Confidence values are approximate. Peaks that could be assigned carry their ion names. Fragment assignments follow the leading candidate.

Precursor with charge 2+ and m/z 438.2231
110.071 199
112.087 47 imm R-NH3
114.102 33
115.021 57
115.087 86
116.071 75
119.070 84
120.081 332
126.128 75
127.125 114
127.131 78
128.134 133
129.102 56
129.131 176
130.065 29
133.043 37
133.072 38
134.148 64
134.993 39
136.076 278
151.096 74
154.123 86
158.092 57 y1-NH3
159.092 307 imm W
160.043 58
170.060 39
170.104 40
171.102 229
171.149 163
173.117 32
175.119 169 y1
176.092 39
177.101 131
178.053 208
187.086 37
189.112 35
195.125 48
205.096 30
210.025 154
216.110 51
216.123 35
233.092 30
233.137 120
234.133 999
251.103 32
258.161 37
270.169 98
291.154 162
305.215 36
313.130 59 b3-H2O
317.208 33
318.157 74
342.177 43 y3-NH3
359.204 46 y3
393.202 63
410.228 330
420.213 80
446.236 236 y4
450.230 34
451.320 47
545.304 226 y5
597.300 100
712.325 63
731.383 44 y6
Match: GSWVSPSR
P(correct): 0.99
Mods: none | Chemical formula: C38H58N12O12 | Precursor mass error: +2.2 ppm | Matched intensity: 18% | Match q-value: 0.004 | From protein: Transmembrane protein 121B (Tmem121b, Q99MX7) | Position in protein: 517-524 | Residues the ladder does not order: G1-S2, P6-S7

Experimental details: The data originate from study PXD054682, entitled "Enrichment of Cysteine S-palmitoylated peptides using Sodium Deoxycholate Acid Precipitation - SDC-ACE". Organisms in this study: Acyrthosiphon pisum and Mus musculus. Enzyme: trypsin. How were the ions fragmented? By HCD.